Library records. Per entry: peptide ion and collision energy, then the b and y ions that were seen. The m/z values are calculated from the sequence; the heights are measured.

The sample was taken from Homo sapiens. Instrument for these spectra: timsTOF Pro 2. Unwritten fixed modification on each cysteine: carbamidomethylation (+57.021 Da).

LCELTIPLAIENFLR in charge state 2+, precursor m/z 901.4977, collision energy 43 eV
1) 274.12 54 b2
2) 403.16 49 b3
3) 516.25 100 b4
4) 549.31 51 y4
5) 617.30 25 b5
6) 678.36 23 y5
7) 730.38 38 b6
8) 791.44 15 y6
9) 862.48 22 y7
10) 975.56 30 y8
11) 1072.61 73 y9
12) 1185.70 33 y10
13) 1286.75 20 y11
14) 1528.87 46 y13

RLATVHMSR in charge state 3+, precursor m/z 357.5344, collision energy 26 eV
1) 262.15 56 y2
2) 270.19 42 b2
3) 341.23 48 b3
4) 393.19 100 y3
5) 442.28 49 b4
6) 530.25 84 y4
7) 541.35 69 b5
8) 629.32 48 y5
9) 678.40 37 b6
10) 801.40 28 y7

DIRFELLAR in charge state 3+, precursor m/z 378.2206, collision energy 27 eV
1) 246.16 40 y2
2) 385.22 50 b3
3) 472.32 80 y4
4) 661.33 100 b5
5) 774.41 54 b6

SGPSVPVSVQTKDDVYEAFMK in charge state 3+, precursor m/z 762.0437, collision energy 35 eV
1) 242.11 10 b3
2) 278.15 9 y2
3) 329.15 30 b4
4) 425.22 12 y3
5) 428.21 11 b5
6) 444.22 15 y7 2+
7) 496.26 10 y4
8) 525.27 7 b6
9) 623.29 10 y10 2+
10) 624.34 7 b7
11) 625.30 13 y5
12) 673.82 10 y11 2+
13) 699.35 12 b14 2+
14) 711.37 9 b8
15) 737.85 12 y12 2+
16) 787.38 14 y13 2+
17) 788.36 8 y6
18) 810.44 14 b9
19) 830.90 17 y14 2+
20) 880.43 15 y15 2+
21) 887.43 10 y7
22) 928.96 100 y16 2+
23) 930.45 27 b18 2+
24) 978.49 19 y17 2+
25) 1002.46 7 y8
26) 1003.99 16 b19 2+
27) 1022.01 20 y18 2+
28) 1039.54 5 b11
29) 1069.51 1 b20 2+
30) 1070.54 12 y19 2+
31) 1099.05 9 y20 2+
32) 1117.49 8 y9
33) 1245.58 4 y10
34) 1346.63 7 y11
35) 1474.69 6 y12

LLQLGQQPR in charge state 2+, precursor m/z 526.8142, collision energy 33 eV
1) 272.17 29 y2
2) 355.23 26 b3
3) 400.23 31 y3
4) 468.32 15 b4
5) 525.34 8 b5
6) 528.29 8 y4
7) 585.31 64 y5
8) 698.39 43 y6
9) 826.45 100 y7
10) 939.54 25 y8

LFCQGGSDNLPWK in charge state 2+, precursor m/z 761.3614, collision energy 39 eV
1) 333.19 84 y2
2) 421.19 61 b3
3) 430.24 38 y3
4) 549.25 100 b4
5) 606.27 18 b5
6) 657.37 49 y5
7) 663.29 59 b6
8) 750.32 7 b7
9) 772.40 40 y6
10) 859.43 46 y7
11) 865.35 67 b8
12) 916.45 50 y8
13) 973.47 28 y9
14) 979.39 34 b9
15) 1092.48 50 b10
16) 1101.53 51 y10
17) 1261.56 8 y11

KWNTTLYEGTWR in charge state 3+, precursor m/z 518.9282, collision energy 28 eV
1) 316.16 21 b5 2+
2) 361.20 30 y2
3) 372.71 38 b6 2+
4) 406.19 43 y6 2+
5) 429.22 32 b3
6) 462.25 18 y3
7) 519.27 100 y4
8) 530.27 37 b4
9) 631.32 41 b5
10) 648.31 73 y5
11) 744.40 60 b6
12) 811.37 44 y6
13) 907.47 31 b7
14) 924.46 36 y7
15) 1093.53 3 b9